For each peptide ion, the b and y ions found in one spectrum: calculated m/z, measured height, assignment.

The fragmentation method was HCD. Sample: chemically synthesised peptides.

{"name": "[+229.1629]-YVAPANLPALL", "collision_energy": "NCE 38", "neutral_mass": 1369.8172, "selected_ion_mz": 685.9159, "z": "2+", "peakList": [[132.10, 1, "y1"], [245.19, 20, "y2"], [316.22, 2, "y3"], [393.23, 14, "b1"], [413.28, 20, "y4"], [492.30, 26, "b2"], [563.34, 89, "b3"], [660.39, 2, "b4"], [731.43, 25, "b5"], [845.47, 100, "b6"], [958.56, 36, "b7"], [1126.65, 2, "b9"]]}

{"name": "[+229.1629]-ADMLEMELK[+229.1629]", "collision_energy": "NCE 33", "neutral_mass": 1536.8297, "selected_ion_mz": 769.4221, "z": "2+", "peakList": [[301.21, 28, "b1"], [376.28, 59, "y1"], [416.23, 100, "b2"], [489.36, 46, "y2"], [547.27, 43, "b3"], [618.40, 20, "y3"], [660.36, 36, "b4"], [749.44, 38, "y4"], [789.40, 64, "b5"], [878.49, 37, "y5"], [920.44, 27, "b6"], [991.57, 27, "y6"], [1049.48, 59, "b7"], [1122.61, 46, "y7"], [1162.57, 29, "b8"], [1237.64, 28, "y8"]]}

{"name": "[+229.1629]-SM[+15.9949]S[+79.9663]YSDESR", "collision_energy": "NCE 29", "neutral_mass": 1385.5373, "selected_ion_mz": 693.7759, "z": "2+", "peakList": [[175.12, 20, "y1"], [262.15, 100, "y2"], [317.20, 11, "b1"], [391.19, 86, "y3"], [464.24, 7, "b2"], [506.22, 12, "y4"], [593.25, 15, "y5"], [631.24, 6, "b3"], [756.32, 41, "y6"], [923.31, 7, "y7"], [996.36, 29, "b6"], [1125.40, 21, "b7"]]}

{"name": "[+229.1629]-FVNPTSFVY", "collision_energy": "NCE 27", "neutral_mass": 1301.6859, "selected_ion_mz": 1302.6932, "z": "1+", "peakList": [[377.24, 13, "b1"], [476.31, 26, "b2"], [590.35, 68, "b3"], [687.40, 4, "b4"], [713.35, 12, "y6"], [788.45, 22, "b5"], [827.39, 5, "y7"], [875.48, 33, "b6"], [926.46, 1, "y8"], [1022.55, 60, "b7"], [1121.62, 100, "b8"]]}

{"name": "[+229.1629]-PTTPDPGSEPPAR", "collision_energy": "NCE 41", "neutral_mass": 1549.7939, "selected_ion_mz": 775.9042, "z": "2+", "peakList": [[175.12, 14, "y1"], [246.16, 1, "y2"], [343.21, 3, "y3"], [428.27, 16, "b2"], [440.26, 87, "y4"], [529.32, 18, "b3"], [569.30, 1, "y5"], [656.34, 1, "y6"], [741.40, 42, "b5"], [810.41, 100, "y8"], [895.47, 1, "b7"], [982.50, 2, "b8"], [1022.49, 2, "y10"], [1111.55, 4, "b9"], [1224.59, 1, "y12"]]}

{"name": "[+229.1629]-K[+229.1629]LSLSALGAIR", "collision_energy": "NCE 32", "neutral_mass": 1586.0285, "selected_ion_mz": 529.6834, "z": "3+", "peakList": [[175.12, 17, "y1"], [294.22, 7, "b1++"], [350.76, 7, "b2++"], [394.28, 14, "b3++"], [416.26, 4, "y4"], [450.82, 8, "b4++"], [494.33, 7, "b5++"], [529.35, 100, "y5"], [586.39, 9, "b7++"], [600.38, 4, "y6"], [614.91, 30, "b8++"], [650.42, 39, "b9++"], [687.41, 9, "y7"], [706.97, 7, "b10++"], [800.50, 5, "y8"], [887.53, 6, "y9"], [1000.61, 4, "y10"], [1299.84, 1, "b9"]]}

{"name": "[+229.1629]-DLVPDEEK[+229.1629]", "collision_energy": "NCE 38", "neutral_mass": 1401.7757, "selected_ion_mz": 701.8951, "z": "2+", "peakList": [[345.20, 79, "b1"], [376.28, 27, "y1"], [423.72, 3, "y5++"], [458.28, 100, "b2"], [505.32, 14, "y2"], [557.35, 74, "b3"], [634.36, 30, "y3"], [749.39, 5, "y4"], [769.43, 11, "b5"], [846.44, 68, "y5"], [898.47, 2, "b6"], [945.51, 7, "y6"], [1027.51, 2, "b7"], [1058.59, 4, "y7"]]}